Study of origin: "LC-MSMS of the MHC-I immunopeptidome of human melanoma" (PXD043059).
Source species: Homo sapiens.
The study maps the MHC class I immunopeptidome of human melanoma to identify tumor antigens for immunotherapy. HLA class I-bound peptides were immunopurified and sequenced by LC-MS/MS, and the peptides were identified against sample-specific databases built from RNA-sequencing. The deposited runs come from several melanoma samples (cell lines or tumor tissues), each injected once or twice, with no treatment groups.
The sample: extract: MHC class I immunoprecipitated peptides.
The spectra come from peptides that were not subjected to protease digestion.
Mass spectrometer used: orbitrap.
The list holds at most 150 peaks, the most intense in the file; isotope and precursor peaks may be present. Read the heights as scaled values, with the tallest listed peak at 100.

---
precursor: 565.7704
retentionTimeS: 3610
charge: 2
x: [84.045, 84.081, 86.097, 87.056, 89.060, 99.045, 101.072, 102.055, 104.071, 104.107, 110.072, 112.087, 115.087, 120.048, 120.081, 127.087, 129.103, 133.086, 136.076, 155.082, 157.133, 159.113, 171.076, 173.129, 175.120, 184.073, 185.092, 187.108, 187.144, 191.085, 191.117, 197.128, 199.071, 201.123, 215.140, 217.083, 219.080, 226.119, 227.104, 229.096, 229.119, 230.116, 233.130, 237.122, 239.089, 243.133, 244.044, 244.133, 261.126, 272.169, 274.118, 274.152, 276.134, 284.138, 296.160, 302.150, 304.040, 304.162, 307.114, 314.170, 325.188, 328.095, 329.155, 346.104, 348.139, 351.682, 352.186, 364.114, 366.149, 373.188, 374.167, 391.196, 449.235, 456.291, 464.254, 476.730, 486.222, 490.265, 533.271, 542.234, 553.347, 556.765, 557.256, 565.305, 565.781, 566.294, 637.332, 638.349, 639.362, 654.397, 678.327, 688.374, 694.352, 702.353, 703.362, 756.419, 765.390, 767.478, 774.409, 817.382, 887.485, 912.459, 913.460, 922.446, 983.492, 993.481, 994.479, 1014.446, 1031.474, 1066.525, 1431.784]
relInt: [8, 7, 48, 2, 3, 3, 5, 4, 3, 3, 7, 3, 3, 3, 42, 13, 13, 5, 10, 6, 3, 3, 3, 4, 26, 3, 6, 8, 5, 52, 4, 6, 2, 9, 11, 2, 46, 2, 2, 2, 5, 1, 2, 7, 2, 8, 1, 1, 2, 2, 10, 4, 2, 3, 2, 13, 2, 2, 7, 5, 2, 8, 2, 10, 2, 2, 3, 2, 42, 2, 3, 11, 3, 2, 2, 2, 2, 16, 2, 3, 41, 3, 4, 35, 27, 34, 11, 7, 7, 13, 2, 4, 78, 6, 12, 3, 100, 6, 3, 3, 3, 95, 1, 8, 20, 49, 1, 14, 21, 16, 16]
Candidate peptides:
1) M[Oxidation]AFAGFVSER - 99%
PTMs: oxidation on M1
Molecular formula: C50H75N13O15S
Precursor error: +3.2 ppm
Backbone bonds with an ion: 9 of 9
Ions assigned:
765.390  y7+
912.459  y8+
694.352  y6+
191.085  a2+
219.080  b2+
366.149  b3+
120.081  imm(F)
175.120  y1+
983.492  y9+
490.265  y4+
302.150  b3-CH4SO+
637.332  y5+
391.196  y3+
187.108  internal-VS
84.045  imm(E-H2O)
155.082  b2-CH4SO+
557.256  p-NH3++
102.055  imm(E)
556.765  p-H2O++
120.048  a1+
374.167  y3-NH3+
112.087  imm(R-NH3)
159.113  internal-VS-CO
217.083  internal-SE
199.071  internal-SE-H2O
373.188  y3-H2O+
276.134  internal-FAG
304.162  y2+
348.139  b3-H2O+
913.460  y8+ iso1